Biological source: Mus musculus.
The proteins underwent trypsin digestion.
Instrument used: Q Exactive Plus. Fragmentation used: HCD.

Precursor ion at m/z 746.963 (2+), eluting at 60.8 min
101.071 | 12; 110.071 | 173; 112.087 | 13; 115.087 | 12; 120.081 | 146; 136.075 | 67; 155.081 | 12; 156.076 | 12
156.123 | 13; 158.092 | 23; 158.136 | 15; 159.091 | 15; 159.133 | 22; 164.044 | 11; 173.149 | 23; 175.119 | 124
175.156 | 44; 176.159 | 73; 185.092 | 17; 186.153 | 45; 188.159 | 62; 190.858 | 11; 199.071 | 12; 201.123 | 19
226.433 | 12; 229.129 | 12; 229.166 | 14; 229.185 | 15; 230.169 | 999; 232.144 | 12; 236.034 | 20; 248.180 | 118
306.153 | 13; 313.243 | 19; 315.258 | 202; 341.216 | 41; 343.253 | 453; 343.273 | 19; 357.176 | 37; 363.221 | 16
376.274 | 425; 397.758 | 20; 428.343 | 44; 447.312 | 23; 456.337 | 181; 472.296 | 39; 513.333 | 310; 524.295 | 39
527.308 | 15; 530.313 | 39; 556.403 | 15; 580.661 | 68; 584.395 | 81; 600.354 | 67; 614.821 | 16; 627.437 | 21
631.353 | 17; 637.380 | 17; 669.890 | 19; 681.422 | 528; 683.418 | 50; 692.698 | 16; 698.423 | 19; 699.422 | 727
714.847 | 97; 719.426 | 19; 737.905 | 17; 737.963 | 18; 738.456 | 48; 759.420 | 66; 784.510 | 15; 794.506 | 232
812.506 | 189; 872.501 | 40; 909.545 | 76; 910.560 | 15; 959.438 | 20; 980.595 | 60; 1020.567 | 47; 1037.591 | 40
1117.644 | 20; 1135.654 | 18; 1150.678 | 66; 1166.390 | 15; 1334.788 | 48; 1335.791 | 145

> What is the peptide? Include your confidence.
(tmt)-LLQDLPAHK(tmt) (99%)

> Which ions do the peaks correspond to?
imm. Q 101.071
imm. H 110.071
tag ion 230.169
int PAH 306.153
a1 315.258
y4++ 341.216
b1 343.253
int LQD 357.176
y1 376.274
y5++ 397.758
a2 428.343
b2 456.337
y2 513.333
a3 556.403
b3 584.395
y4 681.422
b4 699.422
precursor-H2O++ 737.963
precursor-NH3++ 738.456
a5 784.510
y5 794.506
b5 812.506
b7 980.595
y7-NH3 1020.567
y7 1037.591
b8 1117.644
y8 1150.678

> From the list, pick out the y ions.
y1, y2, y4, y5, y7 and y8.

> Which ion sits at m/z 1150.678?
m/z 1150.678: y8, the last 8 residues (LQDLPAHK), charge 1+.